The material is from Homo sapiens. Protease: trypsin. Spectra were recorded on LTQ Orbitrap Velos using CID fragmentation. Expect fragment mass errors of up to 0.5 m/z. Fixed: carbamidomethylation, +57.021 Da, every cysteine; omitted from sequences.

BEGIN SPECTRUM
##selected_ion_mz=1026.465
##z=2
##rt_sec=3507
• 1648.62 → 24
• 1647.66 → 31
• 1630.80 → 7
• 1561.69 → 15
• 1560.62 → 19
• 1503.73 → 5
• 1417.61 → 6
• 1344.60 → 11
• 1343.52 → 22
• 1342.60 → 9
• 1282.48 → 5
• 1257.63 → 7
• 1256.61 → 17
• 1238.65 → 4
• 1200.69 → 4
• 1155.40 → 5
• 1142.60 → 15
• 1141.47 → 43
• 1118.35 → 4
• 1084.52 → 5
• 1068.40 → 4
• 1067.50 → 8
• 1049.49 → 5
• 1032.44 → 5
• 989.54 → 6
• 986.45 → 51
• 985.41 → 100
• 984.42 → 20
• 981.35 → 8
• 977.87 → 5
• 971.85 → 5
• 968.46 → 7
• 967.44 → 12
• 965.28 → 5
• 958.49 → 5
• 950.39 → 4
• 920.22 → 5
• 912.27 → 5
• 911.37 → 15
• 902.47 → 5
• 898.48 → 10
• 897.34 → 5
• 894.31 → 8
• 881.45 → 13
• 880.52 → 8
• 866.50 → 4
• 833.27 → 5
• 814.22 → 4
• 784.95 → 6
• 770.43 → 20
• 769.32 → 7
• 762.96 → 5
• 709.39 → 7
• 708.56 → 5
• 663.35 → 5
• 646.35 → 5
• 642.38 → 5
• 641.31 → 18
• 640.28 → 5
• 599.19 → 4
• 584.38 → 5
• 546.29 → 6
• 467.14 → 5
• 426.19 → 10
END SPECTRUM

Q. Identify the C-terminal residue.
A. Lysine [K].

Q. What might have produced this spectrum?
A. FSGISGCSDGVSQEGSASSTK[+4.0251]
Conf.: firm, 99%

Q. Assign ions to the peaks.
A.
y4	426.19
y6	584.38
y7	641.31
y7 M+1	642.38
b7	709.39
y8	770.43
b9-NH3	894.31
y9	898.48
b9	911.37
b9 M+1	912.27
b10-H2O	950.39
y10-H2O	967.44
y10	985.41
y10 M+1	986.45
b11-H2O	1049.49
b11 or y11-NH3	1067.50
y11	1084.52
y12	1141.47
y12 M+1	1142.60
y13-H2O	1238.65
y13	1256.61
y13 M+1	1257.63
b13	1282.48
y14	1343.52
y14 M+1	1344.60
y15	1503.73
y16	1560.62
y16 M+1	1561.69
y17	1647.66
y17 M+1	1648.62

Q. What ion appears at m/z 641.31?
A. The signal at m/z 641.31 is annotated y7: the last 7 residues (GSASSTK), charge 1+.

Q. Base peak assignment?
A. The ion y10 accounts for m/z 985.41: the last 10 residues (SQEGSASSTK), charge 1+.

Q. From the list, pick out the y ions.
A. y4, y6, y7, y8, y9, y10, y11, y12, y13, y14, y15, y16 and y17.